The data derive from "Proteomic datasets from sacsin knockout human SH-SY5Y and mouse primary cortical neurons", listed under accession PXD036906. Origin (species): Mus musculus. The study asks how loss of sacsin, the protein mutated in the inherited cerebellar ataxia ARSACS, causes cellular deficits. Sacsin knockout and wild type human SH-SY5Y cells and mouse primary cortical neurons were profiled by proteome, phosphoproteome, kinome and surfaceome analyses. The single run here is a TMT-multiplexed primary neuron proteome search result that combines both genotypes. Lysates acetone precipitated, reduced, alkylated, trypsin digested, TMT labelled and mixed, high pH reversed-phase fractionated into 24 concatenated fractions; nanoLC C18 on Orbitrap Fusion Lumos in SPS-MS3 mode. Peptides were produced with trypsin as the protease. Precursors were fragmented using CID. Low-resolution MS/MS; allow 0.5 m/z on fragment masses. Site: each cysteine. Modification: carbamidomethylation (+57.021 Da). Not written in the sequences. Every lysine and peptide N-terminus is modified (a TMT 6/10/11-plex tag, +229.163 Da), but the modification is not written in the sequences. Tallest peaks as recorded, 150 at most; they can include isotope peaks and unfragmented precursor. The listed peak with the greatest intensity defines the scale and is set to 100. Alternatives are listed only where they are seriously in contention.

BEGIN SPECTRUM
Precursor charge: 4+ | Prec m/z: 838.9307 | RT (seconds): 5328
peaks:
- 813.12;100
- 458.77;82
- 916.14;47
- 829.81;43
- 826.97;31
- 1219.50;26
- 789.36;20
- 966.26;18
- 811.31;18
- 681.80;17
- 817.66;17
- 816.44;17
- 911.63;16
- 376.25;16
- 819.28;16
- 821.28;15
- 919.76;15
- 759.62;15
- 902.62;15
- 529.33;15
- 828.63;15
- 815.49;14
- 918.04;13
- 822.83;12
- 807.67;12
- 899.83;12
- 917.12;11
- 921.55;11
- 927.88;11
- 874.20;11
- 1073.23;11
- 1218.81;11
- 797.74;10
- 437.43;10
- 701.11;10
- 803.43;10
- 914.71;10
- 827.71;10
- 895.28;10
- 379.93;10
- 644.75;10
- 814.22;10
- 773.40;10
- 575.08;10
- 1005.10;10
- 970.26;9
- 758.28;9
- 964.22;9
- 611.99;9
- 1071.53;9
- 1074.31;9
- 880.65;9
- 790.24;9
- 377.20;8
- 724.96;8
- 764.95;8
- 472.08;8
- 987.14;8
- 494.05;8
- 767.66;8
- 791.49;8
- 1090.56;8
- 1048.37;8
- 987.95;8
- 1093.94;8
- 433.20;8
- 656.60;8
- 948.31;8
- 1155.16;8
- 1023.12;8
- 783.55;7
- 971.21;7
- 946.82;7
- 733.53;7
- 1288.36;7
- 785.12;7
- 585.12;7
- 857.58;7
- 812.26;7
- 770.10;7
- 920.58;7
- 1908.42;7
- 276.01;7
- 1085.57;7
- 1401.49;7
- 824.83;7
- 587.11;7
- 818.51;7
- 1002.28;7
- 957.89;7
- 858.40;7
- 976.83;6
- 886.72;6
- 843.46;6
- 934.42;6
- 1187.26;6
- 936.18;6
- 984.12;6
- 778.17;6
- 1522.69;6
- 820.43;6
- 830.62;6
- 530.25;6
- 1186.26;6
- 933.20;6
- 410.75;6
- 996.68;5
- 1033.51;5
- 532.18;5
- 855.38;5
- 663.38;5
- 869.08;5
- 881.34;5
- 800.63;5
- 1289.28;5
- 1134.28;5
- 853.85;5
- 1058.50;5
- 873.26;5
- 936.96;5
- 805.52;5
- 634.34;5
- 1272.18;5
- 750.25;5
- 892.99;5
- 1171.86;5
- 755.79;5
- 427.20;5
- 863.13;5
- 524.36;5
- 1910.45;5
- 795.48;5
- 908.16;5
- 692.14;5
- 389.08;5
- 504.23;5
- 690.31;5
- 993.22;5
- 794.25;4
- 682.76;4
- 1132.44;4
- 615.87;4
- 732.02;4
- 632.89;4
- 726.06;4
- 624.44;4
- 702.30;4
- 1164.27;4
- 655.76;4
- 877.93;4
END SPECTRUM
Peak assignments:
376.25,y1 +K
819.28,y5
458.77,y6²⁺ +P
529.33,b3 +SLV
811.31,b6 +PGQ
1522.69,b12
1219.50,b20²⁺
916.14,y14²⁺ or y6
530.25,b3 M+1
812.26,b6 M+1
820.43,y5 M+1
Hits:
1. SLVPGQPQLNVCNQAVMNWAPPGCEK (0.90)
Theoretical neutral mass: 3351.6932 Da
Precursor error: +0.1 ppm
Share of listed intensity explained: 16%
Cleavages seen: 6 of 25
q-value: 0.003
From protein: N-acetylgalactosamine-6-sulfatase (Galns, Q571E4)
Residues: 476-501
Taxon: Mus musculus
Observed mass: 3351.694 Da
Residues the ladder does not order: S1-V3, P4-Q6, P7-C12, N13-A20, P22-E25